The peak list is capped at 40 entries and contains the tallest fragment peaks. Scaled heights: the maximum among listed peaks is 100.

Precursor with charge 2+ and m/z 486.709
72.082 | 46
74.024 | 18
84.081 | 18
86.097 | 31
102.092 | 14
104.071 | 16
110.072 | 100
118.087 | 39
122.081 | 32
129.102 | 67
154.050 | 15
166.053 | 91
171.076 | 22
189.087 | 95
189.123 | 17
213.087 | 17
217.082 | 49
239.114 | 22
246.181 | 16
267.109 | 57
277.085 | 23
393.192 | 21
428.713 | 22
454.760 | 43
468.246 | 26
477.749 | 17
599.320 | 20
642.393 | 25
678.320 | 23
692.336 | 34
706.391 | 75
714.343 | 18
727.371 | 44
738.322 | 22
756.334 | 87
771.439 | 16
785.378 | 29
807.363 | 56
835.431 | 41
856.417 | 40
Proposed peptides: {"SEGRTFEM[+15.9949]": 0.90}
Mods: oxidation on M8 | Backbone bonds with an ion: 3 of 7 | Source protein: Filamin-B (FLNB, O75369) | Position in protein: 2013-2020 | Species: Homo sapiens | Order taken from the database: S1-E2, G3-F6
Labelled peaks:
y1+ 166.053
y6+ 756.334
b2+ 217.082
b6+ 678.320
b7+ 807.363
y2-H2O+ 277.085
y6-CH4SO+ 692.336
y6-H2O+ 738.322
a2+ 189.087

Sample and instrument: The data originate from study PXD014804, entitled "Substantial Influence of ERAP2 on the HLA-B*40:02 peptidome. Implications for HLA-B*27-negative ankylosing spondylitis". Species: Homo sapiens. Recorded for this sample: strain: HMy2.C1R transfected with HLA-B*40:02; material: B lymphoblastoid cells; extract: HLA class I-bound peptides (W6/32 immunoaffinity, acid elution). Data were acquired on peptides that had not been treated with a protease. The instrument was Q Exactive, and the fragmentation method was HCD.